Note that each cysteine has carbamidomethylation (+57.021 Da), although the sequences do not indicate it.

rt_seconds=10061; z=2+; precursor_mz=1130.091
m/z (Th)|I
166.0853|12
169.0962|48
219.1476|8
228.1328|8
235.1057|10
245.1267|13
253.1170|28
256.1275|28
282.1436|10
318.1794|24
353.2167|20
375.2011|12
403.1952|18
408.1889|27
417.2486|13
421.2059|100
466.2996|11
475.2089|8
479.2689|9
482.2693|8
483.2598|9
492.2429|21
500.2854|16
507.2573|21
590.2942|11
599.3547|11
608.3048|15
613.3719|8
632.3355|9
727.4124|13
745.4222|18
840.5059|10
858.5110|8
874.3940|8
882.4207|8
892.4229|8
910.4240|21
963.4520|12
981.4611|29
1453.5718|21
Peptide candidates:
1) GIFVQSLIPFYVTSSGAAPASF - fairly high
Intensity explained: 64%
Backbone bonds with an ion: 9 of 21
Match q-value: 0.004
Observed mass: 2258.167 Da
Residues whose order the peaks leave open: G1-F3, Q5-S6, P9-A17, P19-A20
Marked peaks:
y1	166.09
y2	253.12
y4	421.21
y5	492.24
b3	318.18
b4	417.25
b6	632.34
b7	745.42
b8	858.51
y2-H2O	235.11
y4-H2O	403.20
b7-H2O	727.41
AP internal	169.10
VQ internal	228.13
PF internal	245.13
PAS internal	256.13
FVQ internal	375.20
PFY internal	408.19
PFYV internal	507.26
PFYVT internal	608.30

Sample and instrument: Sample source (organism): Mus musculus. Conditions of this sample: genotype: wild type. Enzymatic digestion was performed using trypsin. Setup: Q Exactive Plus, HCD.